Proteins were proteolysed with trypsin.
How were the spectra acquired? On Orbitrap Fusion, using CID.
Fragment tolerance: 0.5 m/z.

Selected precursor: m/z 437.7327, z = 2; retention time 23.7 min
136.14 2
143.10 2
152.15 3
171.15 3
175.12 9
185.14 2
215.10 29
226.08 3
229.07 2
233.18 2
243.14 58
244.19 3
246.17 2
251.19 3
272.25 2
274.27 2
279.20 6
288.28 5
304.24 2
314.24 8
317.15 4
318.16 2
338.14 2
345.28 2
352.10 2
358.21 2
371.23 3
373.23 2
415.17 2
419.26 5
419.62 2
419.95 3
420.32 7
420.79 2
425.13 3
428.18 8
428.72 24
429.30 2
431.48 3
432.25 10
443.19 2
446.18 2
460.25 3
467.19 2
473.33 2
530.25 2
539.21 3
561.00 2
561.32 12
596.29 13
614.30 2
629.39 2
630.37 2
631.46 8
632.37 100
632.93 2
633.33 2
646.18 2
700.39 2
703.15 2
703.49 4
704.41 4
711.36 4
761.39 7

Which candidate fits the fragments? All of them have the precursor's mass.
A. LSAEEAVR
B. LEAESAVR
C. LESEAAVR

B, which is LEAESAVR. Matched b and y ions: 8 for A, 13 for B and 9 for C.

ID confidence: 0.99
Ion assignments: y1 at 175.12 | y2 at 274.27 | y3 at 345.28 | y4 at 432.25 | y5 at 561.32 | y6 at 632.37 | y7 at 761.39 | b2 at 243.14 | b3 at 314.24 | b4 at 443.19 | b5 at 530.25 | b7 at 700.39 | y6-H2O at 614.30 | b4-H2O at 425.13 | a2 at 215.10 | prec-H2O^2+ at 428.72